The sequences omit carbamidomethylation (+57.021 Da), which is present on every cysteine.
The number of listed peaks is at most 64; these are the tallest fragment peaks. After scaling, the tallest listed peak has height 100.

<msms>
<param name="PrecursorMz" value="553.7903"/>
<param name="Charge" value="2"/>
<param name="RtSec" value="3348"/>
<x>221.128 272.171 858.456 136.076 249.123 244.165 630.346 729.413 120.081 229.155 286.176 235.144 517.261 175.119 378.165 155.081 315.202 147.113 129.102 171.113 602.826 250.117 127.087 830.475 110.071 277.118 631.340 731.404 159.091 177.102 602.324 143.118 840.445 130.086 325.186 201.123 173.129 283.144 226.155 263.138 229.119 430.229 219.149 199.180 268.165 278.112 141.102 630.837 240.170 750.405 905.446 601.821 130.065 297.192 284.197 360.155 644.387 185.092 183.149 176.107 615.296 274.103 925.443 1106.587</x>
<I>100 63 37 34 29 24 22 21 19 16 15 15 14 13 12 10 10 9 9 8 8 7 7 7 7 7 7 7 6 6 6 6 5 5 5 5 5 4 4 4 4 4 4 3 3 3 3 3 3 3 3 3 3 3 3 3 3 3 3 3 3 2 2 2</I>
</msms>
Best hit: TFEVISDAPK
Est. probability: 99%
Modifications: none
Chemical formula: C50H79N11O17
Monoisotopic mass: 1105.5655 Da
From protein: -like protein (A0A0F7SV47)
Protein positions: 15-24
Order not fixed by the main ion series: T1-F2
What each peak is:
120.081,F immonium
129.102,y1-H2O
130.086,y1-NH3
147.113,y1
173.129,int. IS-CO
201.123,int. IS
221.128,a2
226.155,y2-H2O
229.119,int. EV
244.165,y2
249.123,b2
274.103,int. SDA
277.118,int. FE
297.192,y3-H2O
315.202,y3
360.155,b3-H2O
378.165,b3
430.229,y4
517.261,y5
630.346,y6
729.413,y7
840.445,y8-H2O
858.456,y8

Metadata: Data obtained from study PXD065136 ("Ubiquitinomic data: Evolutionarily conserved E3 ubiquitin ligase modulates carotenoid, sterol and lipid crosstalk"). Taxon: Phaffia rhodozyma. The study asks how the E3 ubiquitin ligase PTR1 regulates carotenoid, sterol and lipid metabolism in the astaxanthin-producing yeast Xanthophyllomyces dendrorhous. Ubiquitinated peptides from wild-type strain CBS 6938 cells were compared with those from a PTR1-disrupted mutant. Sample details: strain: CBS 6938; material: cells; time: 12 h culture; extract: K-ε-GG ubiquitin remnant peptide enrichment. Digestion was done with trypsin. Run on Q Exactive HF-X, fragmented with HCD.